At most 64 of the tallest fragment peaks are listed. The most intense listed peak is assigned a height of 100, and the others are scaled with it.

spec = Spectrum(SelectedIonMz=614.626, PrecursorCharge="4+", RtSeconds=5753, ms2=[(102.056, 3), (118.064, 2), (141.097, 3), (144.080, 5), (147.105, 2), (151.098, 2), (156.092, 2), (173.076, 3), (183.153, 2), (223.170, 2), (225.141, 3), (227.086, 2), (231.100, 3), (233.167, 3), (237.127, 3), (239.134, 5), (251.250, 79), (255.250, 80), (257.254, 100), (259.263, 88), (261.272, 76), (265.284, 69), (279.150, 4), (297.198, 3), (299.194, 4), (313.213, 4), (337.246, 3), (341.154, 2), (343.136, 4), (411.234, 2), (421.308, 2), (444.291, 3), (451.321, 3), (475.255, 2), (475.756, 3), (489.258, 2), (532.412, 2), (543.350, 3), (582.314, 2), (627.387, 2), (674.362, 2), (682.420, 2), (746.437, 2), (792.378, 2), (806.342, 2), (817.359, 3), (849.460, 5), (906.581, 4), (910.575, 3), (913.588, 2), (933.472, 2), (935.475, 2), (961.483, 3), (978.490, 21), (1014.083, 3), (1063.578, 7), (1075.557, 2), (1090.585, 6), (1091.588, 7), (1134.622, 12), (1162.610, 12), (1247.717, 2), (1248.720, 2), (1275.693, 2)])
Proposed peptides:
1. (+304.21)-RVC(+57.02)EEIAIIPSK(+304.21)K(+304.21) (confidence 90%)
Calculated monoisotopic mass: 2454.4814 Da
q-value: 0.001
Order taken from the database: R1-E4, I9-K12
Peak annotations:
mz,ion
451.321,y1
849.460,b4
978.490,b5
1091.588,b6
1162.610,b7
1275.693,b8
543.350,b2-NH3
961.483,b5-NH3
1063.578,a6
1134.622,a7
102.056,immonium E

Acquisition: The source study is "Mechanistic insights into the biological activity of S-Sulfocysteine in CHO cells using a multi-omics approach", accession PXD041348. Organism of origin: Cricetulus griseus. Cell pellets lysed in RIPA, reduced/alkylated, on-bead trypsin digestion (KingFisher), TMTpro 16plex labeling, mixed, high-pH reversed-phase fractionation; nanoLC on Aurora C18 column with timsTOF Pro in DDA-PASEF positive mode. The sample: run type: fraction series; strain: CHO-K1 GS; material: cells; extract: tryptic peptides, high pH reversed-phase fraction; fraction: fraction 4. Digestion: trypsin. Tandem mass spectra were obtained on timsTOF Pro.